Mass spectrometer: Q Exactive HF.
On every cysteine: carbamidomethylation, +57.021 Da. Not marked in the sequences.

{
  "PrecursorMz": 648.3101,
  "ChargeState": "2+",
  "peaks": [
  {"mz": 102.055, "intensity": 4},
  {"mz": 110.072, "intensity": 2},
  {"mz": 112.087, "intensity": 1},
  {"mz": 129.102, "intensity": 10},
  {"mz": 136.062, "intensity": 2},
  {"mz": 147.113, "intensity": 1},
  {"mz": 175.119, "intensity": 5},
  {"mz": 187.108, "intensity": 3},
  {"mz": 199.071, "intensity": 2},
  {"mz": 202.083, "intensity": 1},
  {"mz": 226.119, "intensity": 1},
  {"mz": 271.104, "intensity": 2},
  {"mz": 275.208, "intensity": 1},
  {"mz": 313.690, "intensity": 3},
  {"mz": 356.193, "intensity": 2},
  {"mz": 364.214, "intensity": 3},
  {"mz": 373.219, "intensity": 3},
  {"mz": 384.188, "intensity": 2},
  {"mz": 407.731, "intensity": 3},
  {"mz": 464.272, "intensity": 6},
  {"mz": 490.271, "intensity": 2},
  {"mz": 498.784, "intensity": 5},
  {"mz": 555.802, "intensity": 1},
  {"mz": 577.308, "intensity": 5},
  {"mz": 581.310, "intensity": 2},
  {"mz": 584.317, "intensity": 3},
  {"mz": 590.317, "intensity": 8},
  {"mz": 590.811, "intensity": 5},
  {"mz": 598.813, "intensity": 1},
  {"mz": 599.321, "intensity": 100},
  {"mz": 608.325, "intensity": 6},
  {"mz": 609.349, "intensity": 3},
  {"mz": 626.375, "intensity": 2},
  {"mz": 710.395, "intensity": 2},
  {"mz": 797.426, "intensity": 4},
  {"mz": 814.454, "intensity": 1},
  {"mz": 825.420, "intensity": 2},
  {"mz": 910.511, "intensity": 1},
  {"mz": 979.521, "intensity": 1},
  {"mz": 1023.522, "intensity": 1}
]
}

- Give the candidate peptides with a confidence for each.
  SNS[Phospho]LSTPRPTR, probability 99%

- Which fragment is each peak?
  m/z 112.087: imm R-NH3
m/z 175.119: y1
m/z 202.083: b2
m/z 271.104: b3-H3PO4
m/z 313.690: y5 2+
m/z 356.193: y3-NH3
m/z 364.214: y6 2+
m/z 373.219: y3
m/z 384.188: b4-H3PO4
m/z 407.731: y7 2+
m/z 464.272: y8 2+
m/z 498.784: y9-H3PO4 2+
m/z 555.802: y10-H3PO4 2+
m/z 599.321: precursor-H3PO4 2+
m/z 609.349: y5-NH3
m/z 626.375: y5
m/z 710.395: y6-NH3
m/z 797.426: y7-NH3
m/z 814.454: y7
m/z 825.420: b8-H3PO4
m/z 910.511: y8-NH3
m/z 1023.522: b10-H3PO4

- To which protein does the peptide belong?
  Centrosomal protein of 170 kDa protein B (CEP170B, Q9Y4F5), residues 1112 to 1122.